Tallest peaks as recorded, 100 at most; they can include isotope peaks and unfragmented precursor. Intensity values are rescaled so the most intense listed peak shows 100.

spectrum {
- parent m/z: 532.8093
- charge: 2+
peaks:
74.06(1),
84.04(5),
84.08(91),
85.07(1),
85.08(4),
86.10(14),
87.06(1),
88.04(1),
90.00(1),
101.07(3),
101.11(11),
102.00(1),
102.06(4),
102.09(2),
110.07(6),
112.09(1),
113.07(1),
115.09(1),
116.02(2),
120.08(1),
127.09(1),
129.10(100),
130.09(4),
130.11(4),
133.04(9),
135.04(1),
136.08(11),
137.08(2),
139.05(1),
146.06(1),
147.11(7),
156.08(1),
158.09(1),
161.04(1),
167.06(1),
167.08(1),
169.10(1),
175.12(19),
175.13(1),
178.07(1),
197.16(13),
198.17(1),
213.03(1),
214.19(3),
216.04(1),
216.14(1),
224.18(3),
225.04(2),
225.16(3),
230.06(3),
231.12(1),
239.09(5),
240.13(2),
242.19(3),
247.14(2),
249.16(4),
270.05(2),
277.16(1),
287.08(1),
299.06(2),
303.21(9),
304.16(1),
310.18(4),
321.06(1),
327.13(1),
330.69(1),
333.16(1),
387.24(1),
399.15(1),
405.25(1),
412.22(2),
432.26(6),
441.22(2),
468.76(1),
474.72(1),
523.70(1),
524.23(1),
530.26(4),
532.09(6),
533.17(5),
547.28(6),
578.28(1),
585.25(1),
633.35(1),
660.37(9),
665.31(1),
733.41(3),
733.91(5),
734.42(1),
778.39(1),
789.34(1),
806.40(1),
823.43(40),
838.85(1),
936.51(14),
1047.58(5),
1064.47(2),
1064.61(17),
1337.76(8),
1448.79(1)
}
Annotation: y1 = 175.12, y2 = 303.21, y3 = 432.26, y4 = 547.28, y5 = 660.37, y5++ = 330.69, y6 = 823.43, y6++ = 412.22, y7 = 936.51, y7++ = 468.76, b2 = 242.19, b3 = 405.25, y1-NH3 = 158.09, y4-NH3 = 530.26, y6-NH3 = 806.40, b2-H2O = 224.18, b2-NH3 = 225.16, b3-H2O = 387.24, a1 = 101.11, a2 = 214.19, parent = 1064.61, imm E-H2O = 84.04, imm K-NH3 = 84.08, imm L/I = 86.10, imm D = 88.04, imm E = 102.06, imm R-NH3 = 112.09, imm Y = 136.08, imm K-NH3 isotope = 85.08, imm Y isotope = 137.08
Sequences that fit:
1) KIYLDEKR - high
Precursor error: +1.4 ppm
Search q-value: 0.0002
From protein: SPARC-like protein 1 (SPARCL1, Q14515)
Residues: 559-566
Protein's organism: Homo sapiens
Order taken from the database: none

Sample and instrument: Source organism: Homo sapiens. Sample conditions: material: cerebrospinal fluid. For digestion, trypsin was used. Mass spectrometer used: Q Exactive. The software merged each recognised isotope cluster into one peak at charge 1.